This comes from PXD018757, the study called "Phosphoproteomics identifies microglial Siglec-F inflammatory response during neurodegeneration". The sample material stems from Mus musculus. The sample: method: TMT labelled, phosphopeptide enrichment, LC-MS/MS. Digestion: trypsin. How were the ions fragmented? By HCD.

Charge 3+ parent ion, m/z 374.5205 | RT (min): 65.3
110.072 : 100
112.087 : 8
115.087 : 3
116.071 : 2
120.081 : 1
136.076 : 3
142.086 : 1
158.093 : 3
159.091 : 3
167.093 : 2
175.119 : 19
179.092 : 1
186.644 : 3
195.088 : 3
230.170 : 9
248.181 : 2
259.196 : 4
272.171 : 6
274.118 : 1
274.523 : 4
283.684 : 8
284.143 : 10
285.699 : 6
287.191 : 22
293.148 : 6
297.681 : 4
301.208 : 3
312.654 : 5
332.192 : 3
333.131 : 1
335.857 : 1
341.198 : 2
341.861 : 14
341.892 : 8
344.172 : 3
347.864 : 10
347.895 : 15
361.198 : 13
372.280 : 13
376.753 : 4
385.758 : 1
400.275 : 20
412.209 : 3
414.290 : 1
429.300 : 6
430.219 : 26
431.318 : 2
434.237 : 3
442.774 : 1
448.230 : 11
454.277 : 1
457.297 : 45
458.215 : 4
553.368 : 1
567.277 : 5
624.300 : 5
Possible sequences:
1. (tmt)-GLGHS(ph)WR (0.99)
Modifications: a TMT 6/10/11-plex tag on the N-terminus and phosphorylation on S5; Formula: C44[13C]4H74N14[15N]O14P; Monoisotopic mass: 1120.5382 Da; Explained intensity: 74%; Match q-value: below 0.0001; Source protein: Metabotropic glycine receptor (Gpr158, Q8C419); Residues: 245-251; Taxon: Mus musculus; Measured neutral mass: 1120.540 Da
Assigned peaks: 175.119 y1, 361.198 y2, 333.131 y4 2+, 287.191 b1, 400.275 b2, 457.297 b3, 297.681 b4 2+, 158.093 y1-NH3, 344.172 y2-NH3, 430.219 y3-H3PO4, 567.277 y4-H3PO4, 284.143 y4-H3PO4 2+, 624.300 y5-H3PO4, 312.654 y5-H3PO4 2+, 332.192 b5-H3PO4 2+, 259.196 a1, 372.280 a2, 429.300 a3, 341.861 parent-H3PO4 3+, 167.093 GH-CO internal, 195.088 GH internal, 110.072 Imm-H, 112.087 Imm-R-NH3, 159.091 Imm-W, 230.170 intact tag